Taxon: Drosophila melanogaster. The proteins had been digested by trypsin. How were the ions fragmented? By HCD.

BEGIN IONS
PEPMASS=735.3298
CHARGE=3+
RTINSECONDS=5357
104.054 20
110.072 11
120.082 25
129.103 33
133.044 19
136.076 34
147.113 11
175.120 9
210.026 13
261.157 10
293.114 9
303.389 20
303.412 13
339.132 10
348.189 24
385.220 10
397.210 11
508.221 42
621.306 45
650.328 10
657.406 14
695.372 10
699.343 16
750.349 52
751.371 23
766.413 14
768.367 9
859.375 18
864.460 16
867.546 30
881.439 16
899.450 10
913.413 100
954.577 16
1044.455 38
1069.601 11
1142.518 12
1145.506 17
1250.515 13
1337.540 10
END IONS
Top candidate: EGSTKPLADC(+57.02)TMYEIC(+57.02)SGGK
Posterior probability: 99%
Modifications: carbamidomethylation on C10 and carbamidomethylation on C16; Chemical formula: C90H146N24O34S3; Calculated monoisotopic mass: 2202.9595 Da; Error: +3.6 ppm; Explained intensity: 64%; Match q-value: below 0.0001
Peak identities:
- 104.054: imm. M
- 129.103: y1-18
- 133.044: imm. C(cam)
- 136.076: imm. Y
- 147.113: y1
- 261.157: y3
- 293.114: int(YE)
- 348.189: y4
- 397.210: int(PLAD)
- 508.221: y5
- 621.306: y6
- 695.372: b7-18
- 750.349: y7
- 766.413: b8-18
- 881.439: b9-18
- 899.450: b9
- 913.413: y8
- 1044.455: y9
- 1142.518: b11-18
- 1145.506: y10